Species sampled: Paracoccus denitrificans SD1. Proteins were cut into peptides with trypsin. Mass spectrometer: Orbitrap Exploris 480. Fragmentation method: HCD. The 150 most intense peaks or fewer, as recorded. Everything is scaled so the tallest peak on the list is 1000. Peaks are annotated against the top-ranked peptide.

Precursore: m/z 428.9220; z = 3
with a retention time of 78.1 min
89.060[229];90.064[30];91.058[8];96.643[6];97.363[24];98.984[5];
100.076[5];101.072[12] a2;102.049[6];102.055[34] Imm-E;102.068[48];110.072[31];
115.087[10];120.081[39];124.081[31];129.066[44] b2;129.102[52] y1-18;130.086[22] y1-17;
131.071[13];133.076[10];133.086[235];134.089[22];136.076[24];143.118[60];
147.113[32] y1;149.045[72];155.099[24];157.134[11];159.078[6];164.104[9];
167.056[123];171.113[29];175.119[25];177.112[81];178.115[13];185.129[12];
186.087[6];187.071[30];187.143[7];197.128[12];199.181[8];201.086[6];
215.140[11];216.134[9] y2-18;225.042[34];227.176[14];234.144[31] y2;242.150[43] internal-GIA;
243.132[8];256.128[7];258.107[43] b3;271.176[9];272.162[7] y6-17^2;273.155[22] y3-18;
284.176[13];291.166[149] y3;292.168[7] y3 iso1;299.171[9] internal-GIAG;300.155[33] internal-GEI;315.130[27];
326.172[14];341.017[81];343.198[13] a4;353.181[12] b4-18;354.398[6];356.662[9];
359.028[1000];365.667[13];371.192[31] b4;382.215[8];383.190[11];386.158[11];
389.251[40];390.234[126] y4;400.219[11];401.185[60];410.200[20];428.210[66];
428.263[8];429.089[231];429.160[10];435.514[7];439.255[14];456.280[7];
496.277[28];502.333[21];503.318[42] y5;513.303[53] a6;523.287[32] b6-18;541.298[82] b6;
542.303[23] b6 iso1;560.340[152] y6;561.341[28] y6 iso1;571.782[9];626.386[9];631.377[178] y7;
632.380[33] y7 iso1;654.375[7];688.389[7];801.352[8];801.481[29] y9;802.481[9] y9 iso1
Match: AGEILGIAGLVGSK
Probability: 0.99
Also possible: none close
Modified residues: none
Formula: C57H101N15O18
Calculated monoisotopic mass: 1283.7449 Da
Matched intensity: 31%
Bond coverage: 12 of 13
From protein: Ribose/galactose/methyl galactoside import ATP-binding protein (Pden_1683, A1B2N6)
Protein positions: 287-300
Protein's organism: Paracoccus denitrificans
Precursor neutral mass: 1283.744 Da